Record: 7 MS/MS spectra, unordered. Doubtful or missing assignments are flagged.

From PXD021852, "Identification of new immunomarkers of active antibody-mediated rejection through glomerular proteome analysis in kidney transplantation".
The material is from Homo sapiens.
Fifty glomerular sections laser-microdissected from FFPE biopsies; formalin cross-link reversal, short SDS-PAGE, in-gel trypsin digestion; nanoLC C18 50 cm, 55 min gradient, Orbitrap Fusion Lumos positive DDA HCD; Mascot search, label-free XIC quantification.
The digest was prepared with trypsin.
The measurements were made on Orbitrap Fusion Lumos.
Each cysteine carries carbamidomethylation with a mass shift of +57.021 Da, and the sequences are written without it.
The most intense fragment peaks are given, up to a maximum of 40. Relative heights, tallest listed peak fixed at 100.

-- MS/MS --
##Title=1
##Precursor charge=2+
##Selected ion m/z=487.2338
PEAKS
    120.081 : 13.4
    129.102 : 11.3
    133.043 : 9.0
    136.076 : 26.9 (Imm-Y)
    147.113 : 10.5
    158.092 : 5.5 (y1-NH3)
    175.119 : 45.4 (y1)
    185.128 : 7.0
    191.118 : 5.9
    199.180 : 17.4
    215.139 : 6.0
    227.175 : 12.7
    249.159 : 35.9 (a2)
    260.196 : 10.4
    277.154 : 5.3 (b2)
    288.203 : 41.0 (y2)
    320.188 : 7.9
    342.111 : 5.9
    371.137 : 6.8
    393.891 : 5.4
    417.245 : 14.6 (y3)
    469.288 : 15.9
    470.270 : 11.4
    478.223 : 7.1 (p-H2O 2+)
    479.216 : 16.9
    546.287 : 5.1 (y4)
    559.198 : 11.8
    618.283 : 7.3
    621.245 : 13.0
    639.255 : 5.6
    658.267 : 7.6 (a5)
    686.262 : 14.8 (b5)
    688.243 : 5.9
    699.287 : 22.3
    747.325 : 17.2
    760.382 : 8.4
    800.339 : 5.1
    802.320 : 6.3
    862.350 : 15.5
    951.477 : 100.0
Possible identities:
- LYEEEIR and a sodium ion in place of a proton (+21.982 Da), position not fixed by the fragments, 0.70
- LYEEELR with a sodium ion in place of a proton (+21.982 Da) (unlocalised), 0.15

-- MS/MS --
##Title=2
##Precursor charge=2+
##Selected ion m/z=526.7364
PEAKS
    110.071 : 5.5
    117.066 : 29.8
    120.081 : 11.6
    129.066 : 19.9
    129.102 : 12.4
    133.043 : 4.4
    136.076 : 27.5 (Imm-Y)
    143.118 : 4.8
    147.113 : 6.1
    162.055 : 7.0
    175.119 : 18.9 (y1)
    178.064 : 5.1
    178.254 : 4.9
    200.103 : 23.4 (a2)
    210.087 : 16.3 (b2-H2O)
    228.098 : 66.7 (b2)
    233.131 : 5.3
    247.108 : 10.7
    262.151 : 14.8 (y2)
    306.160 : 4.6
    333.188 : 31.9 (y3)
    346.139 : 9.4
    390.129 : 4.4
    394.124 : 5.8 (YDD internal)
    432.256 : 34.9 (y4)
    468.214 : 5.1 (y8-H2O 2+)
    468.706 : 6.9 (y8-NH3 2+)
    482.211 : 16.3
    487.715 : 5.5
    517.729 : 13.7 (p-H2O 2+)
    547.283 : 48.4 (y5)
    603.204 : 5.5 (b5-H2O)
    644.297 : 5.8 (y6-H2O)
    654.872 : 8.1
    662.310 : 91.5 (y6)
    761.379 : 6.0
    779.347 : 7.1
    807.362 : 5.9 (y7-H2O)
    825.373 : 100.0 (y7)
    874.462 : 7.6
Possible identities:
- (fo)-AQYDDVASR, 0.85
Monoisotopic mass: 1051.4571 Da; Stretches of unproven order: A1-Q2

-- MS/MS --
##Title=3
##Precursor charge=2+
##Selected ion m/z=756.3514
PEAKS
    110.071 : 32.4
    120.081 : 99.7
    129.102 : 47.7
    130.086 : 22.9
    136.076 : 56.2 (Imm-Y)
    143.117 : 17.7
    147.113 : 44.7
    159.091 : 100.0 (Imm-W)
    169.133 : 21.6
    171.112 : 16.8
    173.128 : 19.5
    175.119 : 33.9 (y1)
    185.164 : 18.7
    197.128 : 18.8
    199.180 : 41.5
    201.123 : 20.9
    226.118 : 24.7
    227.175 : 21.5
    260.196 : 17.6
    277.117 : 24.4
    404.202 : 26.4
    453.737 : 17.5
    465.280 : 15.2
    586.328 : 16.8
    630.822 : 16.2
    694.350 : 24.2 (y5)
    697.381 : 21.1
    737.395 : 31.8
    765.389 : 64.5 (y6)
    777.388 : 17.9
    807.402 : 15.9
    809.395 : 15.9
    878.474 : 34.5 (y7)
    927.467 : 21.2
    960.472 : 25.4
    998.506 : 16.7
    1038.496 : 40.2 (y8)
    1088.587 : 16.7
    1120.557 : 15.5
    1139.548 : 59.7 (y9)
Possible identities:
- GEWTCIAYS(fo)QLR, 0.85
Monoisotopic mass: 1510.6875 Da; Stretches of unproven order: G1-W3, Y8-L11

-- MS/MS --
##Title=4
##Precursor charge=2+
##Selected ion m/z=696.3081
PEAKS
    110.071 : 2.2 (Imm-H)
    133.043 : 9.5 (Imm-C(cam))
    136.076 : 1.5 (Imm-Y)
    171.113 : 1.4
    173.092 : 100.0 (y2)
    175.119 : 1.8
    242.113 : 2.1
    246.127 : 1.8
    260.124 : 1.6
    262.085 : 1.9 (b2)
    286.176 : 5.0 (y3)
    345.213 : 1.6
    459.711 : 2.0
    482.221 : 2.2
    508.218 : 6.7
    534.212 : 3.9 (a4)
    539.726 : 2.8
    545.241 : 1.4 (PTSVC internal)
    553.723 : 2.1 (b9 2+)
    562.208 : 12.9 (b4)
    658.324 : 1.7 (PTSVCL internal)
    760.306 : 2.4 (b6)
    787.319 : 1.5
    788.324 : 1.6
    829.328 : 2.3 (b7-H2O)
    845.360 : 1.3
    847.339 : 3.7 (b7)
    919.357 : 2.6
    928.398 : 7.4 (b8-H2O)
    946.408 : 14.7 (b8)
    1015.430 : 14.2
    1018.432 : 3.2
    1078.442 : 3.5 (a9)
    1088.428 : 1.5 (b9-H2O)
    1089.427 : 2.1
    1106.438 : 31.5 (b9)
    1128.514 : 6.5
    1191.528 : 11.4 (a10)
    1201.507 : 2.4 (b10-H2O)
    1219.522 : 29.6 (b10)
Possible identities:
- TCYHPTSVCLPG, 0.99
Monoisotopic mass: 1390.6010 Da; Stretches of unproven order: T1-C2, Y3-H4, P5-T6, P11-G12

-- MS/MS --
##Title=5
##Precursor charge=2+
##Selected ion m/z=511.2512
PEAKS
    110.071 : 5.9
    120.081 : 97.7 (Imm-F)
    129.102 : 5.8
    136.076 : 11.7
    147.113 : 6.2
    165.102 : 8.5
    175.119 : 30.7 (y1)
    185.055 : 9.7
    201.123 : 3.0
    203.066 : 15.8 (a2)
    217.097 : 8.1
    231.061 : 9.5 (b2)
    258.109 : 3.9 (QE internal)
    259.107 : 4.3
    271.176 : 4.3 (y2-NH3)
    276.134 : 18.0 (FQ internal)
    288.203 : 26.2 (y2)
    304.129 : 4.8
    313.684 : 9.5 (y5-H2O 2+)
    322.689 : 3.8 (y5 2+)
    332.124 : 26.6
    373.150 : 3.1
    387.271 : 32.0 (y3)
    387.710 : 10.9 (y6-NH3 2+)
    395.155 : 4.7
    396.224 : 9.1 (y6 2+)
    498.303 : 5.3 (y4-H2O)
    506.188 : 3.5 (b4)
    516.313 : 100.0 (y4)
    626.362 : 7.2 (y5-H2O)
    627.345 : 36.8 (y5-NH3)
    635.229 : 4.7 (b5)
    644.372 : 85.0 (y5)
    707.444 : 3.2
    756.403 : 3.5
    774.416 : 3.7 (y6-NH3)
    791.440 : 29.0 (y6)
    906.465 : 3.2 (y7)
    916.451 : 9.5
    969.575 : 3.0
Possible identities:
- DS(fo)FQEVLR, 0.70
- (fo)-DSFQEVLR, 0.20

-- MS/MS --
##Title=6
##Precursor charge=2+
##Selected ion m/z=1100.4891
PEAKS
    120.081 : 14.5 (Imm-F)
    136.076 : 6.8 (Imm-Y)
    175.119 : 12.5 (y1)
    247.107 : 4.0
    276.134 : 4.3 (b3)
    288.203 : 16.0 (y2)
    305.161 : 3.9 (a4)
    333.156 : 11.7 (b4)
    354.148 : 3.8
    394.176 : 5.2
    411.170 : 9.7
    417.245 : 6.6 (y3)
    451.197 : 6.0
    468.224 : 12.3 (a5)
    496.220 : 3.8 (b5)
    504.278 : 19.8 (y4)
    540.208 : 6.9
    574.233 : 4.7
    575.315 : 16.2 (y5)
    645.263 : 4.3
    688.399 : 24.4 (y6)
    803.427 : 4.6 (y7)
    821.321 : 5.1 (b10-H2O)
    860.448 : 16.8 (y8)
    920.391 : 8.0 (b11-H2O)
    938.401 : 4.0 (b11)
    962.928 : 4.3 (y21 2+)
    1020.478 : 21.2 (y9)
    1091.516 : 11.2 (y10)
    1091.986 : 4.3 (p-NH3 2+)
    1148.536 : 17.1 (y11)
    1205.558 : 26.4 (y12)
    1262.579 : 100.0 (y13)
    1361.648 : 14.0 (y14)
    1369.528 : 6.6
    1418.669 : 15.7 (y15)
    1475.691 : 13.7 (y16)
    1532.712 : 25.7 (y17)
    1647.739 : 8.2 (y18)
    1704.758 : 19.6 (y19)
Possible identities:
- GAFGYGN(deam)GGGVGGGACGDLASEIR, 0.99
Monoisotopic mass: 2198.9651 Da; Stretches of unproven order: G1-F3

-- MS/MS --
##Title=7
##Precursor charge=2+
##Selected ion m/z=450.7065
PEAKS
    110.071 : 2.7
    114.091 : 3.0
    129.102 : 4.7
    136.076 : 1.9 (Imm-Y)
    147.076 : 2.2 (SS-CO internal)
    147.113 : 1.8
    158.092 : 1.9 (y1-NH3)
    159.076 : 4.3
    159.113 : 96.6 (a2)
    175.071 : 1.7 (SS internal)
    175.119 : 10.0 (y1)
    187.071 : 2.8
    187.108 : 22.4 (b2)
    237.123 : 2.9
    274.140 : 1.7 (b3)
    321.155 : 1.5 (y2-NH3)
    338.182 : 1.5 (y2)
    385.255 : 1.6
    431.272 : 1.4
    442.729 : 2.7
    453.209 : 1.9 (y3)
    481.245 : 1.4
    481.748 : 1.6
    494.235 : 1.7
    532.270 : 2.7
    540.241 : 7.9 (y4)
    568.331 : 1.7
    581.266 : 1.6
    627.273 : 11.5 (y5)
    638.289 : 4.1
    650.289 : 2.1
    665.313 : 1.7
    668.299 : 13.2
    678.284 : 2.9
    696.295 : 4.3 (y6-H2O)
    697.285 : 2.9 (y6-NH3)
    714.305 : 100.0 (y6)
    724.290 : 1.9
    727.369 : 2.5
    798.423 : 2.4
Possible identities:
- SVSSSS(fo)YR, 0.85
Monoisotopic mass: 899.3985 Da; Stretches of unproven order: S1-V2